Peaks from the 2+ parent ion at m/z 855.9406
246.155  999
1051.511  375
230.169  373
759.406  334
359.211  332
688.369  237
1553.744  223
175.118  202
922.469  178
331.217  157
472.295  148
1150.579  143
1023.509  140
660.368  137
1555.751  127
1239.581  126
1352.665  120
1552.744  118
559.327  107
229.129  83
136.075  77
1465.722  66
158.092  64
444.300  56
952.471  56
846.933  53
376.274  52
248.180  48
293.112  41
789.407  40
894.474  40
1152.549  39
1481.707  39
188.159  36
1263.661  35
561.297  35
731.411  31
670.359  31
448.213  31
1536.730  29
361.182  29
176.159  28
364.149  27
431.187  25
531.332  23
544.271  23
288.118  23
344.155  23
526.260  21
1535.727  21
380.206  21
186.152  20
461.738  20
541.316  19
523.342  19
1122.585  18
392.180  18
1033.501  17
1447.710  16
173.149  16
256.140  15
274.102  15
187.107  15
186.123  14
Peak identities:
136.075 → imm. Y
158.092 → y1-NH3
175.118 → y1
229.129 → y2-NH3
230.169 → tag ion
246.155 → y2
274.102 → int(SDA)
288.118 → int(SEA)
293.112 → int(YE)
331.217 → a1
344.155 → y3-NH3
359.211 → b1
361.182 → y3
364.149 → int(EAY)
392.180 → int(YEV)
431.187 → y4-NH3
444.300 → a2
448.213 → y4
472.295 → b2
531.332 → a3
541.316 → b3-H2O
544.271 → y5-NH3
559.327 → b3
561.297 → y5
660.368 → y6
670.359 → b4-H2O
688.369 → b4
731.411 → a5
759.406 → b5
789.407 → y7
846.933 → p-H2O(2+)
894.474 → a6
922.469 → b6
952.471 → y8
1023.509 → y9
1033.501 → b7-H2O
1051.511 → b7
1122.585 → a8
1150.579 → b8
1152.549 → y10
1239.581 → y11
1263.661 → b9
1352.665 → y12
1447.710 → b11-H2O
1465.722 → b11
Proposed sequence: [TMT6plex]-ELSEAYEVLSDAR [high]
Chemical formula: C71[13C]4H120N17[15N]O27; Calculated monoisotopic mass: 1709.8675 Da; Mass error: -0.5 ppm; Intensity explained: 85%; Backbone bonds with an ion: 12 of 12; Protein match: Mrj, isoform E (mrj, A8DYF7); Residues: 48-60; Protein's organism: Drosophila melanogaster

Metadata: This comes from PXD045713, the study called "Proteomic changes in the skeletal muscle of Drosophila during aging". The biological material was derived from Drosophila melanogaster. Recorded for this sample: run type: fraction series; strain: w1118; material: thorax (skeletal muscle), male; mixed conditions: age 1 week and 8 weeks; fraction: 4. Protease used: trypsin. Fragmentation by HCD; spectra measured on Orbitrap Fusion.